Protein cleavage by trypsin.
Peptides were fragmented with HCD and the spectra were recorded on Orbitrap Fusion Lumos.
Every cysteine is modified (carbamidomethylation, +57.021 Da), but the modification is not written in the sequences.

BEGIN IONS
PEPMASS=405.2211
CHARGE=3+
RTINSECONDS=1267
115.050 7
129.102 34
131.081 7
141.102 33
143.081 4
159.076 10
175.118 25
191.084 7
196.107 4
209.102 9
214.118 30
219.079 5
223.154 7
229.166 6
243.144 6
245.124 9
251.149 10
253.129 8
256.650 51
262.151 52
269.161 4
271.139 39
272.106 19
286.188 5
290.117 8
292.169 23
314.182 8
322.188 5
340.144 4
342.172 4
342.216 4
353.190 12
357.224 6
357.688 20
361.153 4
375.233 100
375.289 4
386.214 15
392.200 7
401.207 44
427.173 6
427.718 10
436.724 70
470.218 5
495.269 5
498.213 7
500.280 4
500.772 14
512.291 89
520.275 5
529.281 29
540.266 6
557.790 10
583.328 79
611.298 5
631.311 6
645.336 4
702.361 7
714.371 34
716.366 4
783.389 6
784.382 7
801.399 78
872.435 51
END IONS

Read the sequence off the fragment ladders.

Given a precursor m/z of 405.2211 and a charge of 3+, the neutral mass equals 1212.641 Da.

From a start of water plus a proton (19.018), the y ions read from the C-terminal end:
y1 175.118: +156.100 = R
y2 262.151: +87.033 = S
y3 375.233: +113.082 = L/I
y4 512.291: +137.058 = H
y5 583.328: +71.037 = A
y6 714.371: +131.043 = M
y7 801.399: +87.028 = S
y8 872.435: +71.036 = A
Whole peptide (MH+) minus the last y ion: 341.21 = a stretch that the mass alone does not identify

The b ions, taken from the N-terminus, build up from a proton (1.007):
b 342.216: +341.209 = a stretch that the mass alone does not identify
b 500.280: +158.064 = a gap that may be A + S, or G + T (this step gives no order)
b 702.361: +202.081 = a gap that may be A + M, or T + T (this step gives no order)

Result: [gap 341.209]ASMAHLSR, incomplete where a mass is shown. L stands for leucine or isoleucine, which have the same mass.

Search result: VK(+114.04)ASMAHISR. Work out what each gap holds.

VK(+114.04) accounts for the 341.209 gap (calc. 341.206).
The whole peptide comes to 1212.640 Da, against 1212.641 measured.

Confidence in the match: near certain
Annotated peaks:
- 175.118: y1
- 262.151: y2
- 375.233: y3
- 512.291: y4
- 256.650: y4 2+
- 583.328: y5
- 292.169: y5 2+
- 714.371: y6
- 357.688: y6 2+
- 801.399: y7
- 401.207: y7 2+
- 872.435: y8
- 436.724: y8 2+
- 557.790: y9 2+
- 342.216: b2
- 500.280: b4
- 702.361: b6
- 520.275: b9 2+
- 245.124: y2-NH3
- 357.224: y3-H2O
- 495.269: y4-NH3
- 783.389: y7-H2O
- 784.382: y7-NH3
- 392.200: y7-H2O 2+
- 427.718: y8-H2O 2+
- 131.081: internal-AS-CO
- 159.076: internal-AS
- 191.084: internal-SM-CO
- 209.102: internal-AH
- 219.079: internal-SM
- 223.154: internal-HI-CO
- 251.149: internal-HI
- 272.106: internal-ASM-H2O
- 286.188: internal-K(+114.04)A-CO
- 290.117: internal-ASM
- 314.182: internal-K(+114.04)A
- 322.188: internal-AHI
- 340.144: internal-MAH
- 361.153: internal-ASMA
- 427.173: internal-SMAH